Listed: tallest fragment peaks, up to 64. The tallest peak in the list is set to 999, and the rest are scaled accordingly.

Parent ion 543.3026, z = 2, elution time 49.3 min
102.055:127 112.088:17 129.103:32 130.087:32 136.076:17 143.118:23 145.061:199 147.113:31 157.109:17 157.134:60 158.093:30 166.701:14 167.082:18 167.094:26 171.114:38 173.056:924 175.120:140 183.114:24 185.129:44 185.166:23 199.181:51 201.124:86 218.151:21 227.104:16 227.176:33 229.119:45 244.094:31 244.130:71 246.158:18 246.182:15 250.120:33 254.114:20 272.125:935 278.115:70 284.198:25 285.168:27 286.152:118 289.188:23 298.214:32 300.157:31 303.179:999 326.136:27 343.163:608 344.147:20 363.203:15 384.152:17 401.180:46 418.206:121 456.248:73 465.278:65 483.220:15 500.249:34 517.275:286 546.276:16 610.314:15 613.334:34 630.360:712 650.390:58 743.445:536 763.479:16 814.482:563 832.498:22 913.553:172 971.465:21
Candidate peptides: {"[Carbamyl]-EVAIIVDQR": 0.99}
Modified residues: carbamylation on the N-terminus
Calculated monoisotopic mass: 1084.5877 Da
Precursor mass error: +2.7 ppm
Share of listed intensity explained: 90%
Bonds covered: 8 of 8
Protein: D-glutamate cyclase, mitochondrial (DGLUCY, Q7Z3D6)
Location: 370-378
Measured neutral mass: 1084.591 Da
Peak assignments: 102.055: E immonium; 112.088: R-NH3 immonium; 143.118: VA-CO internal; 145.061: a1; 157.109: y1-H2O; 157.134: AI-CO internal; 158.093: y1-NH3; 171.114: VA internal; 173.056: b1; 175.120: y1; 185.129: AI internal; 199.181: II-CO internal; 227.176: II internal; 244.094: DQ internal; 244.130: a2; 254.114: b2-H2O; 272.125: b2; 284.198: VAI internal; 285.168: y2-H2O; 286.152: y2-NH3; 298.214: AII internal; 303.179: y2; 343.163: b3; 401.180: y3-NH3; 418.206: y3; 456.248: b4; 500.249: y4-NH3; 517.275: y4; 613.334: y5-NH3; 630.360: y5; 650.390: b6-H2O; 743.445: y6; 814.482: y7; 913.553: y8

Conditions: organism=Homo sapiens. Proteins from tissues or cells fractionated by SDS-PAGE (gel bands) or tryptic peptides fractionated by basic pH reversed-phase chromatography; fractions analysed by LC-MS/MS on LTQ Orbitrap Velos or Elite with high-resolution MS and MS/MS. Conditions of this sample: clinical group: histologically normal; time: adult; material: heart; extract: basic reversed-phase peptide fractionation; method: basic reversed-phase fractionation, LTQ Orbitrap Velos; fraction: 21. Protein cleavage by trypsin. Fragment ions were generated by HCD.